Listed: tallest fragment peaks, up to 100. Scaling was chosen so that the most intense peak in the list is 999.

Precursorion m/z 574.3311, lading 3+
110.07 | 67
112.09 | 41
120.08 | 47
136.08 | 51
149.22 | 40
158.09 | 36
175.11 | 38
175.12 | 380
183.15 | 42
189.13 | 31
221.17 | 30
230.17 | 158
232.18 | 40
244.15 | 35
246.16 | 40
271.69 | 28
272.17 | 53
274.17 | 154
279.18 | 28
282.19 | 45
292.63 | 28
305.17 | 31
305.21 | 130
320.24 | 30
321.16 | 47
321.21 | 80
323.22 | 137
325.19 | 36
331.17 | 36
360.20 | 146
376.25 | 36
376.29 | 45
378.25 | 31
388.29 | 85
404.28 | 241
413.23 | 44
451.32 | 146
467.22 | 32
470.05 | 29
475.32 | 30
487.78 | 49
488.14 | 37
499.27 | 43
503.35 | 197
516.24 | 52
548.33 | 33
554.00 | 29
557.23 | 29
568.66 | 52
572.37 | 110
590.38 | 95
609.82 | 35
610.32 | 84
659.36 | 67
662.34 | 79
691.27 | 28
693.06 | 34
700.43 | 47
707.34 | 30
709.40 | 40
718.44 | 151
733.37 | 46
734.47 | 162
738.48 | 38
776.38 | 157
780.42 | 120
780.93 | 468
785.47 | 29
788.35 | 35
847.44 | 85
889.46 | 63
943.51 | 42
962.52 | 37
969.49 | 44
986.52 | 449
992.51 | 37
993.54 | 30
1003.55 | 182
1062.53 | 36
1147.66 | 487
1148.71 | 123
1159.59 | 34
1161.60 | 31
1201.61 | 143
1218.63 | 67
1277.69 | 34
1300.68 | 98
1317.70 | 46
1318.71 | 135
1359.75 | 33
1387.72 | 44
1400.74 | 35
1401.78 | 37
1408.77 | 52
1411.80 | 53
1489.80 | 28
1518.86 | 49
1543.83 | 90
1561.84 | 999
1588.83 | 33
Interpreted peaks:
  175.12 y1 +R
  246.16 y2 +A
  360.20 y4 +GG
  1003.55 y9
  1218.63 y11 +SQ
  609.82 y11^2
  1317.70 y12 +V
  659.36 y12^2
  404.28 b1 +(+304.21)-V
  503.35 b2 +V
  590.38 b3 +S
  718.44 b4 +Q
  158.09 y1-NH3
  499.27 y5-NH3
  662.34 y6-NH3
  776.38 y7-NH3
  889.46 y8-NH3
  986.52 y9-NH3
  1201.61 y11-NH3
  1300.68 y12-NH3
  572.37 b3-H2O
  700.43 b4-H2O
  1401.78 b10-NH3
  376.29 a1
  568.66 parent-NH3^3
  325.19 internal-PLN
  112.09 imm(R-NH3)
  136.08 imm(Y)
  305.21 intact tag
Peptide call: (+304.21)-VVSQPLNYRGGAR
Probability correct: 99%
Monoisotopic mass: 1719.9705 Da | Precursor mass error: +0.6 ppm | Bond coverage: 7 of 12 | From protein: 4-trimethylaminobutyraldehyde dehydrogenase (Aldh9a1, Q9JLJ2) | Location: 7-19 | Neutral mass: 1719.971 Da | Order taken from the database: P5-R9

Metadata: Sample origin: Mus musculus. Conditions of this sample: strain: C57BL/6J; genotype: wild type; mixed in run: ages 6, 15, 24 and 30 months. The proteins underwent trypsin digestion. For these measurements the instrument was Orbitrap Fusion Lumos.